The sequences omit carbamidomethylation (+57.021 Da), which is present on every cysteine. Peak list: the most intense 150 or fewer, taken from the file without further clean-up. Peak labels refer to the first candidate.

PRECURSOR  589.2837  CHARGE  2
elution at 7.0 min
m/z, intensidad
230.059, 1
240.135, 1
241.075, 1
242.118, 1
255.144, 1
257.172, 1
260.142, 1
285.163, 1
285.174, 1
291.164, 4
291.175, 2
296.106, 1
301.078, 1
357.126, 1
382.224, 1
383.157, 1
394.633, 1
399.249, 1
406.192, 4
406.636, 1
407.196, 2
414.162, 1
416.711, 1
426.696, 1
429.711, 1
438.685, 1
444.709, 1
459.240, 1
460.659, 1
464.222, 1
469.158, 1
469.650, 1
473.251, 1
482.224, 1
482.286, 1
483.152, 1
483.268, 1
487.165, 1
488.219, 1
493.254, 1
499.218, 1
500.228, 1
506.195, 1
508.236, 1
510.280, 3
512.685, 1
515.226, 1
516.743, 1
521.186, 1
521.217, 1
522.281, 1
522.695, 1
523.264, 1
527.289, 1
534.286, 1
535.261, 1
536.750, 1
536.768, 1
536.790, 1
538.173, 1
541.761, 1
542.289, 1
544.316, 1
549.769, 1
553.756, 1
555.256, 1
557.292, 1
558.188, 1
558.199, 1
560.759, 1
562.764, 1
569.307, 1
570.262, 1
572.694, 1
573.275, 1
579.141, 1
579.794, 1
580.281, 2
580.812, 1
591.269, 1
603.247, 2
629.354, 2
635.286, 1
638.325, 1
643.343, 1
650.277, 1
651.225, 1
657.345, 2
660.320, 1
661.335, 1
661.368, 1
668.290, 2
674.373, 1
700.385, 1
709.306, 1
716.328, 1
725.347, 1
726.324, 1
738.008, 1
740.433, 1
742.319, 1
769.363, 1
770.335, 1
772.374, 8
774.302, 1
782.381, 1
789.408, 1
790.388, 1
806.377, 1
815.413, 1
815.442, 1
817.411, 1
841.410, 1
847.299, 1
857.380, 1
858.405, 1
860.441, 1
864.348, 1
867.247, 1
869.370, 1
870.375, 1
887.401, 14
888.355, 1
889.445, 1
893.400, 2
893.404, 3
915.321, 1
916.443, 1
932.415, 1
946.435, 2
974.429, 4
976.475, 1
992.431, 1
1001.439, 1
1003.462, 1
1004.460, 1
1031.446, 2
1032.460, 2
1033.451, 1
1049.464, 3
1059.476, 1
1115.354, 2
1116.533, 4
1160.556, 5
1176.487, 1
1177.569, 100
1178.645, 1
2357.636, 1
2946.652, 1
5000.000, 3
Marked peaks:
  291.164 y3 +SGK
  406.192 y4 +D
  521.217 y5 +D
  668.290 y6 +F
  893.400 y8 +PQ
  553.756 y10^2 +GR
  285.163 b3 +AGR
  382.224 b4 +P
  510.280 b5 +Q
  657.345 b6 +F
  772.374 b7 +D
  887.401 b8 +D
  974.429 b9 +S
  1031.446 b10 +G
  650.277 y6-H2O
  438.685 y8-NH3^2
  1032.460 y9-NH3
  516.743 y9-NH3^2
  493.254 b5-NH3
  257.172 a3
  482.286 a5
  629.354 a6
  946.435 a9
  1003.462 a10
  580.281 p-H2O^2
  407.196 y4 M+1
  1004.460 a10 M+1
Rank 1: AGRPQFDDSGK, 99%
Chemical formula: C49H76N16O18 | Calculated mass: 1176.5523 Da | Mass error: +0.4 ppm | Explained intensity: 26% | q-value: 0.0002 | Observed mass: 1176.553 Da

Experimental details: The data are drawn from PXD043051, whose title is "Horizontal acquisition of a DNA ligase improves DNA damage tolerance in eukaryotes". Taxon: Adineta vaga. Recorded for this sample: material: whole animal soluble protein extract. The protease used was trypsin. Instrument = timsTOF Pro.